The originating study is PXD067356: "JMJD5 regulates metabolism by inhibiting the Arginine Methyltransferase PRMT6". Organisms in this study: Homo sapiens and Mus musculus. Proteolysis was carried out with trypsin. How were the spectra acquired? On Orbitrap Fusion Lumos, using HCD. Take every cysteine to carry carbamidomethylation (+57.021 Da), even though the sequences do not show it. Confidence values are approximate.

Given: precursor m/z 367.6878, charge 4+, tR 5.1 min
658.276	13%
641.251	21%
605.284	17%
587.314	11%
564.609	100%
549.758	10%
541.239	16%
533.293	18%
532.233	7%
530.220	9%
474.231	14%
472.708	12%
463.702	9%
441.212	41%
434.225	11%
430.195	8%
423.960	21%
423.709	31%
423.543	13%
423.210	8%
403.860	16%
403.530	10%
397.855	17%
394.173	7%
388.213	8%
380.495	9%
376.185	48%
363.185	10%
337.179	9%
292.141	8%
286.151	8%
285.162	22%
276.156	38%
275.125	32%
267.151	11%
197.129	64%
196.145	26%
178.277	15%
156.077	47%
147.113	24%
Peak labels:
  147.113 y1
  285.162 y4^2
  549.758 y8^2
  441.212 b10^3
  276.156 y4-H2O^2
  605.284 y9-NH3^2
  363.185 parent-H2O^4
Call: QIQEERDERHK
Certainty: very likely
PTMs: none; Precursor error: -0.3 ppm; Explained intensity: 20%; Observed mass: 1466.722 Da; Order not fixed by the main ion series: Q1-Q3, E4-D7, E8-H10